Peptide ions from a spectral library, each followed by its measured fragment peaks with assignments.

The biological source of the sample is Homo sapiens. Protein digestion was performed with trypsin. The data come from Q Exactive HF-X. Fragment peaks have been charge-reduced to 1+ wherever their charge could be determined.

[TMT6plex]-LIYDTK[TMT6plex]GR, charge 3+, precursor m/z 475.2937
MZ=101.071|INT=7
MZ=104.053|INT=5
MZ=110.072|INT=55
MZ=112.087|INT=5 [R-NH3 immonium]
MZ=120.081|INT=24
MZ=136.076|INT=41 [Y immonium]
MZ=158.093|INT=7 [y1-NH3]
MZ=173.150|INT=7
MZ=175.119|INT=20 [y1]
MZ=186.153|INT=5
MZ=188.160|INT=5
MZ=214.791|INT=8
MZ=230.171|INT=100 [intact tag]
MZ=248.182|INT=52
MZ=273.213|INT=11
MZ=315.260|INT=8 [a1]
MZ=333.217|INT=9
MZ=343.255|INT=20 [b1]
MZ=361.212|INT=23 [y7 3+]
MZ=376.277|INT=33
MZ=433.298|INT=32
MZ=456.339|INT=15 [b2]
MZ=459.314|INT=6
MZ=480.285|INT=5
MZ=508.280|INT=16
MZ=525.304|INT=7
MZ=570.358|INT=5
MZ=634.378|INT=9
MZ=636.340|INT=7
MZ=690.448|INT=33 [y4]
MZ=734.430|INT=6 [b4]
MZ=735.434|INT=8
MZ=950.612|INT=14
MZ=987.601|INT=7
MZ=1082.625|INT=7
MZ=1114.645|INT=5
MZ=1195.712|INT=5
MZ=1252.730|INT=5
MZ=1269.755|INT=32
MZ=1424.874|INT=38
Match probability: 95%

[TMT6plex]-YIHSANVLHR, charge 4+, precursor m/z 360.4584
MZ=110.071|INT=100 [H immonium]
MZ=156.077|INT=6
MZ=156.593|INT=7 [y2 2+]
MZ=158.093|INT=7 [y1-NH3]
MZ=159.077|INT=7 [internal-SA]
MZ=175.119|INT=53 [y1]
MZ=214.540|INT=5
MZ=225.099|INT=3 [internal-HS]
MZ=230.171|INT=26 [intact tag]
MZ=251.147|INT=12
MZ=273.120|INT=4 [internal-SAN]
MZ=277.141|INT=7
MZ=278.125|INT=4
MZ=294.168|INT=8 [y2-H2O]
MZ=295.152|INT=10 [y2-NH3]
MZ=312.179|INT=58 [y2]
MZ=365.240|INT=13 [a1]
MZ=393.234|INT=41 [b1]
MZ=425.263|INT=23 [y3]
MZ=435.247|INT=6
MZ=478.324|INT=9 [a2]
MZ=506.319|INT=51 [b2]
MZ=524.331|INT=4 [y4]
MZ=615.383|INT=14 [a3]
MZ=638.375|INT=4 [y5]
MZ=643.378|INT=60 [b3]
MZ=661.388|INT=5
MZ=684.405|INT=8
MZ=702.415|INT=14 [a4]
MZ=712.399|INT=48 [b4-H2O]
MZ=719.527|INT=8
MZ=730.410|INT=44 [b4]
MZ=755.441|INT=17
MZ=783.436|INT=25 [b5-H2O]
MZ=801.447|INT=17 [b5]
MZ=852.458|INT=4
MZ=870.468|INT=12
MZ=887.495|INT=8 [a6]
MZ=897.478|INT=12 [b6-H2O]
MZ=915.490|INT=29 [b6]
Match probability: 99%

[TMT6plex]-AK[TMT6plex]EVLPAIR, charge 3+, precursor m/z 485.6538
MZ=101.071|INT=6
MZ=104.053|INT=14
MZ=110.071|INT=7
MZ=136.076|INT=21
MZ=159.113|INT=10
MZ=169.097|INT=8
MZ=175.119|INT=30 [y1]
MZ=181.097|INT=11
MZ=209.093|INT=7
MZ=230.171|INT=67 [intact tag]
MZ=331.219|INT=10
MZ=344.214|INT=10
MZ=376.276|INT=60
MZ=432.266|INT=33
MZ=433.298|INT=8
MZ=445.262|INT=21
MZ=456.294|INT=10 [y4]
MZ=473.257|INT=100
MZ=475.345|INT=13
MZ=540.339|INT=13
MZ=544.331|INT=56
MZ=558.346|INT=11
MZ=562.378|INT=30
MZ=567.335|INT=8
MZ=568.335|INT=11
MZ=586.341|INT=24
MZ=595.330|INT=26
MZ=697.373|INT=20
MZ=787.509|INT=23 [b3]
MZ=858.584|INT=8 [a4]
MZ=886.578|INT=25 [b4]
MZ=999.662|INT=37 [b5]
MZ=1096.716|INT=8 [b6]
MZ=1140.694|INT=10
MZ=1146.709|INT=7
MZ=1167.752|INT=14 [b7]
MZ=1225.776|INT=9
MZ=1297.823|INT=43
MZ=1300.831|INT=19
MZ=1454.948|INT=50 [precursor]
Match probability: 99%

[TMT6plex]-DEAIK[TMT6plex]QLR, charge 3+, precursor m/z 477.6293
MZ=101.071|INT=5 [Q immonium]
MZ=110.072|INT=58
MZ=112.087|INT=5 [R-NH3 immonium]
MZ=120.081|INT=5
MZ=136.076|INT=8
MZ=158.093|INT=12 [y1-NH3]
MZ=175.119|INT=41 [y1]
MZ=230.171|INT=68 [intact tag]
MZ=301.244|INT=7
MZ=329.240|INT=25
MZ=345.198|INT=15 [b1]
MZ=376.277|INT=15
MZ=386.261|INT=5
MZ=400.313|INT=7
MZ=428.308|INT=57
MZ=433.298|INT=27
MZ=474.241|INT=19 [b2]
MZ=537.373|INT=11
MZ=545.278|INT=28 [b3]
MZ=565.368|INT=42
MZ=653.384|INT=10
MZ=658.362|INT=10 [b4]
MZ=767.427|INT=7
MZ=931.559|INT=6
MZ=957.643|INT=10 [y6]
MZ=987.627|INT=10 [a5]
MZ=1015.621|INT=40 [b5]
MZ=1086.686|INT=20 [y7]
MZ=1115.685|INT=14 [a6]
MZ=1116.623|INT=17
MZ=1120.644|INT=9
MZ=1122.639|INT=7
MZ=1143.680|INT=21 [b6]
MZ=1201.711|INT=9
MZ=1228.773|INT=6
MZ=1255.723|INT=7
MZ=1258.731|INT=15
MZ=1273.752|INT=71
MZ=1276.759|INT=36
MZ=1430.877|INT=100 [precursor]
Match probability: 99%

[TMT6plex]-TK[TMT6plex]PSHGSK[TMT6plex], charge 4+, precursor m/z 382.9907
MZ=102.243|INT=3
MZ=110.071|INT=67 [H immonium]
MZ=112.087|INT=9
MZ=113.116|INT=5
MZ=115.087|INT=4
MZ=133.086|INT=5
MZ=136.076|INT=3
MZ=145.109|INT=15
MZ=155.093|INT=3
MZ=158.093|INT=3
MZ=175.119|INT=16
MZ=180.762|INT=3
MZ=215.376|INT=35
MZ=230.171|INT=50 [intact tag]
MZ=306.946|INT=8
MZ=324.957|INT=13
MZ=330.745|INT=5
MZ=342.930|INT=3
MZ=356.893|INT=3
MZ=358.230|INT=6
MZ=376.276|INT=9 [y1]
MZ=395.764|INT=5
MZ=395.782|INT=5
MZ=399.211|INT=4
MZ=427.780|INT=10 [b4-H2O 2+]
MZ=463.308|INT=7 [y2]
MZ=480.301|INT=9
MZ=495.331|INT=14
MZ=495.831|INT=64
MZ=497.333|INT=36
MZ=520.331|INT=16 [y3]
MZ=688.477|INT=19 [b2]
MZ=837.550|INT=4
MZ=839.542|INT=3
MZ=844.568|INT=20 [a4]
MZ=860.526|INT=35
MZ=872.561|INT=25 [b4]
MZ=918.617|INT=10
MZ=1147.779|INT=100
MZ=1493.186|INT=3
Match probability: 99%